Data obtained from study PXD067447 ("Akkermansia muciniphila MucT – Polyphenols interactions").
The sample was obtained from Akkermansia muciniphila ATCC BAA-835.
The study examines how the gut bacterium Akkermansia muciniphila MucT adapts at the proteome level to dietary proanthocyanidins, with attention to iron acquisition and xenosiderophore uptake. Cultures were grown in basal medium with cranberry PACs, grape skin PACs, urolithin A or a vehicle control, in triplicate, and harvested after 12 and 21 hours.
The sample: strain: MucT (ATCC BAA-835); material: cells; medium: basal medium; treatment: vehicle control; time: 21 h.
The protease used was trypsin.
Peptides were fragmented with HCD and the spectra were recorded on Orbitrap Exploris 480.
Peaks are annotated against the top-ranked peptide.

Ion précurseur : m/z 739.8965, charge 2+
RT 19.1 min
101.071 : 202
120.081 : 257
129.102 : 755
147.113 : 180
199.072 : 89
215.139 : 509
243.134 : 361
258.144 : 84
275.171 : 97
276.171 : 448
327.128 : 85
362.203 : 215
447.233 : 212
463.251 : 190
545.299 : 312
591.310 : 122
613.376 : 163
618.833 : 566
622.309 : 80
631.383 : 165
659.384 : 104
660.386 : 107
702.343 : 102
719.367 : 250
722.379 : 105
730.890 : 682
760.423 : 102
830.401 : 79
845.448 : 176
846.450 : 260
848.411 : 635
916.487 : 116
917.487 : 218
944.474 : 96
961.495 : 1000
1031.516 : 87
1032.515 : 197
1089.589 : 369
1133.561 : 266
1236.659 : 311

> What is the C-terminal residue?
That is lysine (K).

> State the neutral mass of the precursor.
(m/z − 1.00728) × 2 = 1477.778 Da.

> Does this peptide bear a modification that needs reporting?
None.

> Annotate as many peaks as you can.
147.113 (y_1 +K) | 275.171 (y_2 +Q) | 362.203 (y_3 +S) | 463.251 (y_4 +T) | 591.310 (y_5 +Q) | 719.367 (y_6 +Q) | 848.411 (y_7 +E) | 961.495 (y_8 +L) | 1089.589 (y_9 +K) | 545.299 (y_9++) | 1236.659 (y_10 +F) | 618.833 (y_10++) | 243.134 (b_2 +EI) | 631.383 (b_5 +FKL) | 760.423 (b_6 +E) | 129.102 (y_1-H2O) | 258.144 (y_2-NH3) | 702.343 (y_6-NH3) | 830.401 (y_7-H2O) | 944.474 (y_8-NH3) | 613.376 (b_5-H2O) | 215.139 (a_2) | 730.890 (prec-H2O++) | 276.171 (int(FK)) | 101.071 (imm(Q)) | 120.081 (imm(F))

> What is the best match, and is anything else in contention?
EIFKLEQQTSQK
Posterior probability: 0.99
Lower-ranked matches: none
Probable co-eluting peptide: DTQTDAGELVSQGR, 2+, precursor 738.85. Ions: 447.233 (y_4) | 659.384 (y_6) | 845.448 (y_8) | 916.487 (y_9) | 1031.516 (y_10)